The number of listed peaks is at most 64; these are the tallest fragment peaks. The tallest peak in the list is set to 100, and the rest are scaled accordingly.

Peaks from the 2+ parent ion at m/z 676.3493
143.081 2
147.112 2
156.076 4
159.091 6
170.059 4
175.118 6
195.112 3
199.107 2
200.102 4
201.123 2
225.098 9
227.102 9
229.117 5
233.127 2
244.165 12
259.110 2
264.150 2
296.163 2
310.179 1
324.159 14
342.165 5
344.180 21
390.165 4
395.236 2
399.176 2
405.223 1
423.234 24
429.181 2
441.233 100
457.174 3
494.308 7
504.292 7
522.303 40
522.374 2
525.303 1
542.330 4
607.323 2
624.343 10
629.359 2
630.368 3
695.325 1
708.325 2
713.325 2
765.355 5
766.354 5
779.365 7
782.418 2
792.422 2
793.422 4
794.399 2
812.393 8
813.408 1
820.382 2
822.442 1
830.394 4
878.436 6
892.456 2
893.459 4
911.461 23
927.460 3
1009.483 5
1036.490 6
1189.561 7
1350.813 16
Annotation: y(4) (441.233) | b(5) (522.303) | b(4) (423.234) | b(8) (911.461) | y(3) (344.180) | b(2) (225.098) | internal EP (227.102) | b(5)-H2O (504.292) | a(5) (494.308) | y(2)-H2O (229.117) | y(7) (830.394) | internal PYE (390.165) | internal PP (195.112) | internal EP-CO (199.107) | b(7) (782.418) | a(4) (395.236) | b(6)++ (310.179) | b(4)-H2O (405.223)
Peptide call: HSVVVPYEPPEV, 99%
Elemental formula: C63H94N14O19 | Calculated mass: 1350.6820 Da | Share of listed intensity explained: 58% | Bond coverage: 7 of 11 | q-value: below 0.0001 | Stretches of unproven order: H1-S2, P10-V12

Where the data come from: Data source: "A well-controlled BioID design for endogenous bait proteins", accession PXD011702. Species of origin: Homo sapiens. Recorded for this sample: strain: HCT116; material: cells; treatment: doxorubicin and biotin; dose: doxorubicin 1 µM; biotin 50 µM; time: 24 h; medium: McCoy's 5A with dialyzed FBS; extract: streptavidin enrichment of biotinylated proteins. enzyme=trypsin. Data were collected on Q Exactive. Charge deconvolution was applied to those fragments whose charge was readable.